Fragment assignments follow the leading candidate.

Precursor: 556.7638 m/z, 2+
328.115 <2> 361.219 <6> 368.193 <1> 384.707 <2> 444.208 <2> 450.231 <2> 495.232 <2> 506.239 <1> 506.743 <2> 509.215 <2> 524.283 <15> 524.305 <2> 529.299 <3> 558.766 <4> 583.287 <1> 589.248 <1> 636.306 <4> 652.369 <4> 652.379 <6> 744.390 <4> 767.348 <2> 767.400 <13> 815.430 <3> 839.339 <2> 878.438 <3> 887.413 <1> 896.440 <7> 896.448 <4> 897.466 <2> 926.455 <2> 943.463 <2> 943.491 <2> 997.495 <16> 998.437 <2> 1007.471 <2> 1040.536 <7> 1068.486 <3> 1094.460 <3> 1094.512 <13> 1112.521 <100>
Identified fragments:
1112.521,p
997.495,y8
524.283,y4
767.400,y6
652.379,y5
361.219,y3
896.448,y7
878.438,y7-H2O
328.115,b3-H2O
839.339,b7
589.248,b5
Top hit: DTEDKYSVR (99%)
Formula: C46H73N13O19
Error: -1.4 ppm
Backbone bonds with an ion: 7 of 8
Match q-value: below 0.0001
From protein: Type I secretion outer membrane protein RsaFa (rsaFa, A0A0H3C731)
Location: 174-182
Precursor neutral mass: 1111.513 Da
Order not shown by the fragments: V8-R9

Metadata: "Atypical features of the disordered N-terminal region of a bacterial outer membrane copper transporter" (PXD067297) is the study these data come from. This sample is of Caulobacter vibrioides NA1000 origin. Conditions of this sample: strain: NA1000; medium: PYE. Proteins were cut into peptides with trypsin. The experiment used timsTOF Pro as its mass spectrometer.